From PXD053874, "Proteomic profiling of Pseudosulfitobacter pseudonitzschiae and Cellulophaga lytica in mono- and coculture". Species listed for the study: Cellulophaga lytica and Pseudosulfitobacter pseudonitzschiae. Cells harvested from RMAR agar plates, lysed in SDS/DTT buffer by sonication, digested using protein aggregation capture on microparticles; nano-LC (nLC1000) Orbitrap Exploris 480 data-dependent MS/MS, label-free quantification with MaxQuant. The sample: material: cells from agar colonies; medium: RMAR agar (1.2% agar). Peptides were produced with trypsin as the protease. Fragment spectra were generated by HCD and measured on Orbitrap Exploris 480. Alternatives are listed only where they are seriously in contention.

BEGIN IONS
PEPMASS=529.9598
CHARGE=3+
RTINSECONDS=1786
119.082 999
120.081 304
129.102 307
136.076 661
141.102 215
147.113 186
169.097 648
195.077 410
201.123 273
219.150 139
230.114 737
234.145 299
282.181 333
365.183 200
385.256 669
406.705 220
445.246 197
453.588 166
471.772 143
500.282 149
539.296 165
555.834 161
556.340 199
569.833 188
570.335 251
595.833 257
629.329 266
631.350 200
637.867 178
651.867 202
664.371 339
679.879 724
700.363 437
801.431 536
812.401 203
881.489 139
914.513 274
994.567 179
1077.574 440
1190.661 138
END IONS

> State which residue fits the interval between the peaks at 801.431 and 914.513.
Between the peaks lies a gap of 113.082, matching leucine or isoleucine (L/I), for which the residue mass is 113.084.

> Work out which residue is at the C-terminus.
Lysine, i.e. K.

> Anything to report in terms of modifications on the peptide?
Modifications to report: none.

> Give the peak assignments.
mz,ion
147.113,y1 +K
234.145,y2 +S
365.183,y3 +M
664.371,y6 +SVI
801.431,y7 +H
914.513,y8 +L
1077.574,y9 +Y
539.296,y9++
1190.661,y10 +I
595.833,y10++
631.350,y11++ +A
679.879,y12++ +P
453.588,y12+++
230.114,b2 +TQ
129.102,y1-H2O
141.102,PA-CO internal
169.097,PA internal
282.181,PAI internal
445.246,PAIY internal
136.076,imm. Y

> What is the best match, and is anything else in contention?
TQPAIYLHSVIMSK - 0.99